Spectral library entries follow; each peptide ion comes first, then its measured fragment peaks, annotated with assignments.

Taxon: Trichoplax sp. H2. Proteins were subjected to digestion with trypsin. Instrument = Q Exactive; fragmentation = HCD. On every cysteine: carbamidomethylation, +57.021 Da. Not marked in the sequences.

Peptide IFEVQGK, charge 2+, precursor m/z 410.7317
> 69.07: 4
> 72.08: 2 (V immonium)
> 84.04: 3 (E-H2O immonium)
> 84.08: 2 (K-NH3 immonium)
> 86.10: 100 (L/I immonium)
> 96.76: 2
> 101.07: 4 (Q immonium)
> 120.08: 28 (F immonium)
> 129.10: 4 (y1-H2O)
> 147.11: 1 (y1)
> 204.13: 7 (y2)
> 228.13: 1 (internal VQ)
> 233.16: 22 (a2)
> 261.16: 4 (b2)
> 277.12: 4 (internal FE)
> 314.18: 4 (y3-H2O)
> 315.17: 4 (y3-NH3)
> 332.19: 6 (y3)
> 339.17: 1
> 431.26: 6 (y4)
> 542.29: 1 (y5-H2O)
> 560.30: 7 (y5)
> 707.36: 3 (y6)
Posterior probability: 99%

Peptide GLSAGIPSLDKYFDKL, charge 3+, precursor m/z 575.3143
> 120.08: 5 (F immonium)
> 129.10: 17
> 131.08: 13 (internal SA-CO)
> 136.08: 3 (Y immonium)
> 143.12: 100 (a2)
> 157.10: 4 (internal PS-CO)
> 159.08: 11 (internal SA)
> 171.11: 23 (b2)
> 185.09: 6 (internal PS)
> 198.09: 3 (internal SAG-H2O)
> 216.10: 29 (internal SAG)
> 226.12: 5
> 240.13: 13 (b3-H2O)
> 244.13: 4 (internal DK)
> 258.14: 6 (b3)
> 260.20: 8 (y2)
> 280.17: 3
> 283.17: 7
> 301.19: 20 (a4)
> 311.17: 6 (b4-H2O)
> 329.18: 5 (b4)
> 368.19: 3 (b5-H2O)
> 413.20: 7 (internal PSLD)
> 481.28: 4 (b6-H2O)
> 541.30: 5 (internal PSLDK)
> 547.78: 9
> 556.78: 4
> 604.32: 5 (y10-H2O(2+))
> 613.33: 40 (y10(2+))
> 685.35: 4 (y5)
> 686.35: 5
> 698.38: 4 (y12(2+))
> 704.36: 3 (internal PSLDKY)
> 813.45: 4 (y6)
> 851.43: 4
> 928.47: 3 (y7)
> 966.45: 9
> 1094.55: 5
> 1128.59: 3 (y9)
> 1225.64: 22 (y10)
Posterior probability: 99%